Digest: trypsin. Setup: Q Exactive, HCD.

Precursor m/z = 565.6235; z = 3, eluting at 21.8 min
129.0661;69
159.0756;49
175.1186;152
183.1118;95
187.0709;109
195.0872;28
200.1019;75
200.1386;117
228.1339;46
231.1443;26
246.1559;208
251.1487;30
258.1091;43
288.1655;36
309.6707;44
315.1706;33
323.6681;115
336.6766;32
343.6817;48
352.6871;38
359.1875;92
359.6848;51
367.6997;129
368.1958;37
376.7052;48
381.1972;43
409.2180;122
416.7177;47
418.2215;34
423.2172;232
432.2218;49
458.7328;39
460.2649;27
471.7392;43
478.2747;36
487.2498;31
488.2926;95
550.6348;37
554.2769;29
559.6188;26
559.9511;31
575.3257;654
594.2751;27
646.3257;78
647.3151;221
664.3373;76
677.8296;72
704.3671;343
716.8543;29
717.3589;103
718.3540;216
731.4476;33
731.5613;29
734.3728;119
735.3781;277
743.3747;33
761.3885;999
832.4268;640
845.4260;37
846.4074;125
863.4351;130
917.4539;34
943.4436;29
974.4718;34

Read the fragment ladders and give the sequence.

From precursor m/z 565.6235 and charge 3+, the neutral mass comes to 1693.849 Da.

The y series is read from the C-terminus and starts from water plus a proton (19.018):
y1 175.1186: +156.1008 = R
y2 246.1559: +71.0373 = A
y? 488.2926: +242.1367 = maybe E + L/I, or K + N; order not shown
y? 575.3257: +87.0331 = S
y? 704.3671: +129.0414 = E
y? 761.3885: +57.0214 = G
y? 832.4268: +71.0383 = A
Between the last y ion and the whole peptide (MH+): 862.43 = a gap (residues unknown)

b series, reading in from the N-terminus, initial value a proton (1.007):
b2 228.1339: +227.1266 = maybe A + R, or L/I + N, or Q + V; order not shown
b4 478.2747: +250.1408 = maybe H + L/I; order not shown
b? 664.3373: +186.0626 = maybe W, or A + D, or E + G; order not shown
b? 735.3781: +71.0408 = A
b? 863.4351: +128.0570 = Q

So far the sequence reads [227.1266][250.1408][186.0626]AQAGES[242.1367]AR, with masses in place of the unread parts.

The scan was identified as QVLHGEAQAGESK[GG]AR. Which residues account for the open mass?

227.1266: QV, 227.127 by calculation
250.1408: LH, 250.143 by calculation
186.0626: GE, 186.064 by calculation
242.1367: K[GG], 242.138 by calculation
Its calculated mass is 1693.850 Da, and the precursor gives 1693.849.

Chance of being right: 0.99
Fragment assignments: 761.3885 [y6]; 575.3257 [y4]; 832.4268 [y7]; 704.3671 [y5]; 735.3781 [b7]; 423.2172 [b8-H2O++]; 647.3151 [b6-NH3]; 718.3540 [b7-NH3]; 246.1559 [y2]; 175.1186 [y1]; 863.4351 [b8]; 846.4074 [b8-NH3]; 734.3728 [y13++]; 200.1386 [a2]; 323.6681 [b6-H2O++]; 187.0709 [GE internal]; 717.3589 [b7-H2O]; 488.2926 [y3]; 359.1875 [b7-H2O++]; 646.3257 [b6-H2O]; 664.3373 [b6]; 200.1019 [AQ internal]; 677.8296 [y12++]; 129.0661 [AG internal]; 159.0756 [GE-CO internal]; 432.2218 [b8++]; 343.6817 [y5-H2O++]; 416.7177 [y7++]; 228.1339 [b2]; 381.1972 [y6++]; 471.7392 [y8-H2O++]; 258.1091 [GEA internal]; 458.7328 [b9-H2O++]; 352.6871 [y5++]; 368.1958 [b7++]; 845.4260 [b8-H2O]; 288.1655 [y4++]; 478.2747 [b4]; 917.4539 [b9-NH3]; 974.4718 [b10-NH3]; 743.3747 [y6-H2O]; 487.2498 [b10-H2O++]; 559.9511 [prec-NH3+++]; 251.1487 [LH internal]; 195.0872 [HG internal]; 460.2649 [b4-H2O]; 559.6188 [prec-H2O+++]